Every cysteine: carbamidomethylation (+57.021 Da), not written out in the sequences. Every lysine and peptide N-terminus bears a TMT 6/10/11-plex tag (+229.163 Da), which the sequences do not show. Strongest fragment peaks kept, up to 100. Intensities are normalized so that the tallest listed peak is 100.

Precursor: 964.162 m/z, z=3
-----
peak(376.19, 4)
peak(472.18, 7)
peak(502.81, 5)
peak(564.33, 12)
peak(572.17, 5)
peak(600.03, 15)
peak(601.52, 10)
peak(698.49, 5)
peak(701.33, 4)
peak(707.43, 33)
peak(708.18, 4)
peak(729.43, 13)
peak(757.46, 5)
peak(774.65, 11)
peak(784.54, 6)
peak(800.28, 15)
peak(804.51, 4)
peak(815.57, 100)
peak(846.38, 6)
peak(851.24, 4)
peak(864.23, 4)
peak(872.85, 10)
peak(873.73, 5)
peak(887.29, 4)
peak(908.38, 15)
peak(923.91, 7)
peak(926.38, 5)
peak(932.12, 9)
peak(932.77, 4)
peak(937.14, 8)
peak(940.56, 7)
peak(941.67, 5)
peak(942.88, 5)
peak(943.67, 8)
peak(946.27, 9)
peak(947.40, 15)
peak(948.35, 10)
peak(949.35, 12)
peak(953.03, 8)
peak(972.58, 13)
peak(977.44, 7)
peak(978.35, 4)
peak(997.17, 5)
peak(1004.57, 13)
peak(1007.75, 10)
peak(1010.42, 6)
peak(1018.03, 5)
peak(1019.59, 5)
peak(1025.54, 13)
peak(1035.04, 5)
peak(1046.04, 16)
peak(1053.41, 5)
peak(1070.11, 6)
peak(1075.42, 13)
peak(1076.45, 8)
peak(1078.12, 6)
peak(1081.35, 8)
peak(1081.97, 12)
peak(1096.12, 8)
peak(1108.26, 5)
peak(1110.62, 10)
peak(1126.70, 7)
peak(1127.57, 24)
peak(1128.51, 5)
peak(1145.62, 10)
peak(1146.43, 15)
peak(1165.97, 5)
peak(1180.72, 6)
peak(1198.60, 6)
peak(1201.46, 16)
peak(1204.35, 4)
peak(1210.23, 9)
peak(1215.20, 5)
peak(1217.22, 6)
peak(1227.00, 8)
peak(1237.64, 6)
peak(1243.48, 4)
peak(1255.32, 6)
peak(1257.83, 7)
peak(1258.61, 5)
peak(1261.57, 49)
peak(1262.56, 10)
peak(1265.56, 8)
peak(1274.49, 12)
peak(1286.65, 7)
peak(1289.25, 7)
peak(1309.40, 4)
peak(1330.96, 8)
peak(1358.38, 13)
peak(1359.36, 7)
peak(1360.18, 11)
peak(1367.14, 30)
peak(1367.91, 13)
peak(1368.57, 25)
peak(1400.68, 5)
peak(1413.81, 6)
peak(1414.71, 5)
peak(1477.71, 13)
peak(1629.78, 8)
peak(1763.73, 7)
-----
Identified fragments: 376.19 y1 | 564.33 y7++ | 601.52 y3 | 707.43 y11++ | 729.43 b4 | 757.46 y4 | 800.28 b5 | 815.57 y13++ | 872.85 y14++ | 908.38 y15++ | 943.67 y5 or y16++ | 947.40 b6 | 948.35 b6 isotope | 972.58 y17++ | 1004.57 b7 | 1046.04 y18++ | 1075.42 b8 | 1076.45 b8 isotope | 1081.97 y19++ | 1110.62 y7-NH3 | 1127.57 y7 | 1145.62 b20++ | 1146.43 b9 | 1198.60 y8 | 1210.23 y21++ | 1237.64 y9-H2O | 1243.48 b10-H2O | 1261.57 b10 | 1262.56 b10 isotope | 1274.49 y22++ | 1413.81 y11 | 1414.71 y11 isotope | 1477.71 b12 | 1629.78 y13 | 1763.73 b16
Sequences that fit:
  LEQEAFGAADSEGTGAPSWRPQK 99%
Chemical formula: C121[13C]8H198N32[15N]2O41
Precursor neutral mass: 2889.464 Da

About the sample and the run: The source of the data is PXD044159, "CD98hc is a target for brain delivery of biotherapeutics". The sample was prepared from Homo sapiens. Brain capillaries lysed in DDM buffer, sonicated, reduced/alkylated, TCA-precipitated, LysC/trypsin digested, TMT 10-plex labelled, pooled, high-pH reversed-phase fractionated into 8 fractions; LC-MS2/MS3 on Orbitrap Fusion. Digested with trypsin. Instrument = Orbitrap Fusion; fragmentation = CID. Fragments were measured at unit resolution, so match them within 0.5 m/z.